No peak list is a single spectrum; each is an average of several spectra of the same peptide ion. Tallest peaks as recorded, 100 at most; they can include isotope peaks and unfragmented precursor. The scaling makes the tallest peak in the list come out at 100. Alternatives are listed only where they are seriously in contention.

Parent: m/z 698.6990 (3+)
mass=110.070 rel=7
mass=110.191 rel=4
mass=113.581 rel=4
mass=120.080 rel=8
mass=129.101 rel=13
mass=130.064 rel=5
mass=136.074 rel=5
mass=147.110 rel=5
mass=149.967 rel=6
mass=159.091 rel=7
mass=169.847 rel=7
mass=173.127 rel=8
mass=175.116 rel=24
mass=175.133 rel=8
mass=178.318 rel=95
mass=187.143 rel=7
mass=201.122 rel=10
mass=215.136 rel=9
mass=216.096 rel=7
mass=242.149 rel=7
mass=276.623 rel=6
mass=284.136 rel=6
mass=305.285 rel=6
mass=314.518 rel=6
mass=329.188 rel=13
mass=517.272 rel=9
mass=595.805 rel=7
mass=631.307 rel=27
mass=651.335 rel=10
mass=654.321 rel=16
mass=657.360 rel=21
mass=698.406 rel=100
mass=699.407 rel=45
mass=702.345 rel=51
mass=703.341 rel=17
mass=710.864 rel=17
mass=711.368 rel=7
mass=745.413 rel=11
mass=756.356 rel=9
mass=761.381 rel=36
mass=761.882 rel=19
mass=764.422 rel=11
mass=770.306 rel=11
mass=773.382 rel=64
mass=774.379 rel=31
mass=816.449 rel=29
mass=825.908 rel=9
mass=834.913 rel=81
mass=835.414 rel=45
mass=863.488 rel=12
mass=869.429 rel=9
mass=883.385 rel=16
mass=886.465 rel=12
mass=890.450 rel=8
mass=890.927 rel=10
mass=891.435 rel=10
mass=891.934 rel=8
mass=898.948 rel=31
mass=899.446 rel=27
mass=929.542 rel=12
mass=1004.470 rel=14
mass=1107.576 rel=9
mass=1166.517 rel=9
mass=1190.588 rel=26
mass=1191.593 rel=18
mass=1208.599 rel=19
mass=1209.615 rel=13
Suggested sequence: VTELAHIVDETLAANNLDR
Probability correct: 99%
Calculated mass: 2093.0753 Da
From protein: Beta-ketoacyl-[acyl-carrier-protein] synthase III (fabH, P0A6R0)
Location: 217-235
Species: Escherichia coli
Peaks accounted for: 110.070 [imm H]; 173.127 [a2]; 175.116 [y1]; 201.122 [b2]; 517.272 [y4]; 595.805 [b11-H2O 2+]; 631.307 [y5]; 651.335 [b6]; 702.345 [y6]; 703.341 [y6 isotope]; 756.356 [y7-NH3]; 764.422 [b7]; 773.382 [y7]; 774.379 [y7 isotope]; 863.488 [b8]; 869.429 [y8-NH3]; 886.465 [y8]; 1190.588 [b11-H2O]; 1191.593 [b11-H2O isotope]; 1208.599 [b11]; 1209.615 [b11 isotope]

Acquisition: The sample originates from Escherichia coli. Fragmentation used: HCD.